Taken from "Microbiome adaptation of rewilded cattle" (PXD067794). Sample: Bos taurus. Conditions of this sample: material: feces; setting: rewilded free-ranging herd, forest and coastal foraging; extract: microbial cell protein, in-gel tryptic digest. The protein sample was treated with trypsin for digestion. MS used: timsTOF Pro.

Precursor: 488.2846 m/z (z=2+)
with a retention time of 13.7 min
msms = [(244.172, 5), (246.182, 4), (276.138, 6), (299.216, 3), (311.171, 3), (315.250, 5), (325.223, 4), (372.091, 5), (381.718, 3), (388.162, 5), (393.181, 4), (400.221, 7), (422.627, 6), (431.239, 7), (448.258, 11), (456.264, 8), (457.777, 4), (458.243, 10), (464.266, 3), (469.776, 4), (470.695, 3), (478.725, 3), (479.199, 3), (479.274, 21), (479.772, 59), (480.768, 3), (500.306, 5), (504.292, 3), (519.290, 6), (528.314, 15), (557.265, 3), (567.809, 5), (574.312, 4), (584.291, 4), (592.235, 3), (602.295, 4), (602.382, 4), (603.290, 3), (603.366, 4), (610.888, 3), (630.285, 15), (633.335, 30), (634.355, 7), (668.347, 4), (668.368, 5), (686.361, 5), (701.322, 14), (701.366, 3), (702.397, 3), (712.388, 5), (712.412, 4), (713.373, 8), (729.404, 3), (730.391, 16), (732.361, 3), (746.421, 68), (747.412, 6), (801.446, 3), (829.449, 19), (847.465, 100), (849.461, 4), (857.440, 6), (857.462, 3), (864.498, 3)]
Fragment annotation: 246.182 (y_2), 325.223 (b_3-H2O), 388.162 (int NAW[Oxidation]), 400.221 (int TINA), 448.258 (y_3), 479.274 (precursor-H2O²⁺), 479.772 (precursor-NH3²⁺), 519.290 (y_4), 528.314 (b_5), 633.335 (y_5), 702.397 (a_6), 712.388 (b_6-H2O), 713.373 (b_6-NH3), 729.404 (y_6-NH3), 730.391 (b_6), 746.421 (y_6), 829.449 (b_7), 847.465 (y_7)
Candidate: KTINAW[Oxidation]VK
Chance of being right: 90%
Modified residues: oxidation on W6
Calculated monoisotopic mass: 974.5549 Da
Precursor mass error: -0.3 ppm
Cleavages seen: 7 of 7
From protein: Leukocyte elastase inhibitor (SERPINB1, Q1JPB0)
Location: 129-136
Order not fixed by the main ion series: none